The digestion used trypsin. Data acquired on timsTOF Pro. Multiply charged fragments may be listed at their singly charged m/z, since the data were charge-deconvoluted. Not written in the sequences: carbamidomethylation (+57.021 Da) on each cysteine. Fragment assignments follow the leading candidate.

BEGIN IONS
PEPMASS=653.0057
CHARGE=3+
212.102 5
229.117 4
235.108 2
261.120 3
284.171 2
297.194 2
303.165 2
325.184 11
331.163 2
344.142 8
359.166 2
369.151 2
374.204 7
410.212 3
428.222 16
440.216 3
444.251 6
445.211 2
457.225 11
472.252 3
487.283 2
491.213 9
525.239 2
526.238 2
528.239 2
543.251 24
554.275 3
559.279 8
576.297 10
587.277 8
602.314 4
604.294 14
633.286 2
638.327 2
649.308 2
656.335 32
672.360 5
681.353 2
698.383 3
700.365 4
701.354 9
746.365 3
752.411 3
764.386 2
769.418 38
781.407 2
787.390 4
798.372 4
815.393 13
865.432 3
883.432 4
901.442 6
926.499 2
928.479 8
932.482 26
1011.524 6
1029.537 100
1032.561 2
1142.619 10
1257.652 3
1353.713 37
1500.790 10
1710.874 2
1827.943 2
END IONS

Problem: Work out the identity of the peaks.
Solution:
y2	284.171
y4	428.222
y5	543.251
y6	656.335
y7	769.418
y8	932.482
y9	1029.537
y10	1142.619
y12	1353.713
y13	1500.790
b2	229.117
b4	457.225
b5	604.294
b6	701.354
b7	815.393
b8	928.479
y4-H2O	410.212
y5-H2O	525.239
y6-H2O	638.327
y9-H2O	1011.524
y15-H2O	1710.874
b7-NH3	798.372
internal PN	212.102
internal PNL	325.184
internal DLD	344.142
internal LPY	374.204
internal FPNL	472.252
internal DLDF	491.213
internal PYLID	602.314
internal PNLPYL	698.383

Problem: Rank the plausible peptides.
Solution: LDLDFPNLPYLIDGSHK 99%

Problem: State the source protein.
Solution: Glutathione S-transferase Mu 6 (Gstm6, O35660), residues 53 to 69.

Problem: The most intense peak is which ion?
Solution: What appears at m/z 1029.537 is y9, namely the last 9 residues (PYLIDGSHK), charge 1+.